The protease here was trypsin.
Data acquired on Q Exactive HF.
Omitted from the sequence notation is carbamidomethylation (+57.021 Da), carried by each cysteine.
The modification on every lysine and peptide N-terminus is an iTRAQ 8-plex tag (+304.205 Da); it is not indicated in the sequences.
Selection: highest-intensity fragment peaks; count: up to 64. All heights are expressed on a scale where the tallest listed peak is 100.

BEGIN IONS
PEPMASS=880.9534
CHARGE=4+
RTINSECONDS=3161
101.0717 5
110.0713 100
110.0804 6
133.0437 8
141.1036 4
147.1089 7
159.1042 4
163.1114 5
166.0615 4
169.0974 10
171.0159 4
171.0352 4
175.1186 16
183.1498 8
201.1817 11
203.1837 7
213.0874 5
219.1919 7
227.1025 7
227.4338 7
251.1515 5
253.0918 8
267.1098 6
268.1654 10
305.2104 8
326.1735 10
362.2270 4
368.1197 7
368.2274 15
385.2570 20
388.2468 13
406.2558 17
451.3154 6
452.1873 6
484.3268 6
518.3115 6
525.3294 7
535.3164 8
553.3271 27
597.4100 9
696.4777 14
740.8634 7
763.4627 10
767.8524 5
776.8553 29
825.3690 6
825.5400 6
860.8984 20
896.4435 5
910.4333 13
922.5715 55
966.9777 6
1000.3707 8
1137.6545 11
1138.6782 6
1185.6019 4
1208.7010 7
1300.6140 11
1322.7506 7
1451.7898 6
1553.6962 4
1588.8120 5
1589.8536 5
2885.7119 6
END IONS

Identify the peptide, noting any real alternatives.
TFPLCFDDHDPAVIHENASQPEVLVPIR
Match probability: 0.99

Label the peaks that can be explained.
101.07 (immonium Q), 110.07 (immonium H), 133.04 (immonium C(cam)), 141.10 (int. PA-CO), 169.10 (int. PA), 175.12 (y1), 213.09 (int. DP), 227.10 (int. PE), 251.15 (int. IH), 253.09 (int. DH), 267.11 (int. HE), 268.17 (int. PAV), 305.21 (tag ion), 326.17 (int. PEV), 368.12 (int. DDH), 368.23 (y3-NH3), 385.26 (y3), 406.26 (b1), 452.19 (int. HENA), 484.33 (y4), 518.31 (int. PAVIH), 525.33 (a2), 535.32 (b2-H2O), 553.33 (b2), 597.41 (y5), 696.48 (y6), 763.46 (b4), 767.85 (b10-H2O(2+)), 776.86 (b10(2+)), 825.37 (b11(2+)), 860.90 (b12(2+)), 910.43 (b13(2+)), 922.57 (y8), 966.98 (b14(2+)), 1137.65 (y10), 1185.60 (b7), 1208.70 (y11), 1300.61 (b8), 1322.75 (y12), 1451.79 (y13)

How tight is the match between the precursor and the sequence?
m/z (calc) = 880.9514; error = +2.3 ppm.

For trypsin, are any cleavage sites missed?
Missed cleavages: none.